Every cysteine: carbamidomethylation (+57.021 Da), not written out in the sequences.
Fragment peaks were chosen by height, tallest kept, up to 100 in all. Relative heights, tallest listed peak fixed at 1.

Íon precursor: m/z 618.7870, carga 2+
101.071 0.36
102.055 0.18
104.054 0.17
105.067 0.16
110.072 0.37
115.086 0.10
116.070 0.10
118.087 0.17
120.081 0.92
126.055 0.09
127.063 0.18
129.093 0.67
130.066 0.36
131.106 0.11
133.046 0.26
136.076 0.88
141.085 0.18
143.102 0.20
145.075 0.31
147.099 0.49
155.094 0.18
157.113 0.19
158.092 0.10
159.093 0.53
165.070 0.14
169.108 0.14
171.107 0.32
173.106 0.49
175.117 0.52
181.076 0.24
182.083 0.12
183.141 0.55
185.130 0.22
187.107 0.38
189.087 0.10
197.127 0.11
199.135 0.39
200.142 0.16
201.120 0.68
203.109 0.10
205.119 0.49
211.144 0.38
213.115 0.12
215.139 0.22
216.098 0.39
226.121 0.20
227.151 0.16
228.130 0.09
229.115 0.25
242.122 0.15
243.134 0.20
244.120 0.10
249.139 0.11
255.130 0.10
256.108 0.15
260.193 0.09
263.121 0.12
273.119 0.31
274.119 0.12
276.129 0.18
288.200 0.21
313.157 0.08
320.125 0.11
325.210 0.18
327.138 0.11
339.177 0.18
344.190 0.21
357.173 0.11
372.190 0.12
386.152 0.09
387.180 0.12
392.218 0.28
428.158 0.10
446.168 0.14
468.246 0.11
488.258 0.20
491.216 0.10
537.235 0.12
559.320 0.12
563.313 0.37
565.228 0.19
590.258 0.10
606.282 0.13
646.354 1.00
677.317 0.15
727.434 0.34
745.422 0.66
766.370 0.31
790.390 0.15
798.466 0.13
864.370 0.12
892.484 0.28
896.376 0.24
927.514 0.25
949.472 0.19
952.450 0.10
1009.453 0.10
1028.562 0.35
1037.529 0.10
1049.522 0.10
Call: SQGVFQCGPASV
Posterior probability: 85%
PTMs: only the fixed ones
Precursor mass error: -0.8 ppm
Explained intensity: 14%
Cleavages seen: 7 of 11
Cleavage: one end was not made by the enzyme
Order not shown by the fragments: S1-Q2, F5-Q6, C7-G8, P9-A10
Annotation: 101.071 imm. Q | 118.087 y1 | 120.081 imm. F | 187.107 y2-18 | 205.119 y2 | 216.098 b2 | 273.119 b3 | 372.190 b4 | 590.258 y6 | 864.370 b8

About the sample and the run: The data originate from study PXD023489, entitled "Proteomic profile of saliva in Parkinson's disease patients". In terms of species, the sample is from Homo sapiens. The sample: material: saliva. Digestion: trypsin. The mass spectrometer used for acquisition was Q Exactive.